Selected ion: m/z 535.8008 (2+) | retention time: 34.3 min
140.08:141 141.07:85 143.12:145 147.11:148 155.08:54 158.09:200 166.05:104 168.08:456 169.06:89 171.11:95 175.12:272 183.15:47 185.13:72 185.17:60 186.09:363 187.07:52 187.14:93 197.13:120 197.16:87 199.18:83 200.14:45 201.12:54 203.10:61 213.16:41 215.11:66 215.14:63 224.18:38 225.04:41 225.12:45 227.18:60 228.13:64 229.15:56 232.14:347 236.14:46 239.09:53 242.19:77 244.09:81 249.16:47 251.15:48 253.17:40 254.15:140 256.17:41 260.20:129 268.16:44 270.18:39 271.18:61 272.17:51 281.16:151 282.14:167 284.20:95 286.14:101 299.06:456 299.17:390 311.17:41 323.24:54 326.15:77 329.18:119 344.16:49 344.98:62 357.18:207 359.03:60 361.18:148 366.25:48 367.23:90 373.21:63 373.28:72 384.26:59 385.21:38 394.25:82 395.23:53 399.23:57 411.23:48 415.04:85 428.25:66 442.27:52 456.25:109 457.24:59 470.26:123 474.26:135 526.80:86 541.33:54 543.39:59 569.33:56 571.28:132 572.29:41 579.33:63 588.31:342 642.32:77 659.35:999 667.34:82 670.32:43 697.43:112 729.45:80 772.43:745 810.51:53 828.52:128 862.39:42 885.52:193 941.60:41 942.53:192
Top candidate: QGIIANIEGR
Confidence in the match: 99%
Also possible: none in contention
Modified residues: none
Formula: C45H79N15O15
Calculated mass: 1069.5880 Da
Intensity explained: 59%
Cleavages seen: 9 of 9
Neutral mass: 1069.587 Da
Labelled peaks:
int(GI-CO): 143.12
a2: 158.09
b2-H2O: 168.08
b2-NH3: 169.06
int(GI): 171.11
y1: 175.12
int(IA): 185.13
b2: 186.09
int(EG): 187.07
int(II-CO): 199.18
int(NI-CO): 200.14
y2-NH3: 215.11
int(II): 227.18
int(NI): 228.13
y2: 232.14
a3: 271.18
b3-H2O: 281.16
b3-NH3: 282.14
int(GII): 284.20
b3: 299.17
y3-NH3: 344.16
int(NIE): 357.18
y3: 361.18
b4-H2O: 394.25
b4-NH3: 395.23
y4-NH3: 457.24
y4: 474.26
precursor-H2O(2+): 526.80
y5-NH3: 571.28
b6-H2O: 579.33
y5: 588.31
y6-NH3: 642.32
y6: 659.35
y7: 772.43
y8: 885.52
y9: 942.53

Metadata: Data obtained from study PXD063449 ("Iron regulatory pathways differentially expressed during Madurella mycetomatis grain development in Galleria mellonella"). Derived from Madurella mycetomatis. Mycelia grown 7 days in iron-deplete medium, ground in liquid nitrogen, SDS lysis, FASP tryptic digest; 250 ng peptides on Dionex RSLCnano with Q Exactive, 2 h 13 min gradient, Top15 DDA; Proteome Discoverer search. Sample conditions: strain: MM55; material: mycelia; treatment: iron limitation; time: 7 days; medium: iron-deplete yeast nitrogen base with glucose and glutamine, pH 6.5; extract: SDS lysate, FASP tryptic digest. Proteins were digested with trypsin. Data were collected with HCD fragmentation on Q Exactive.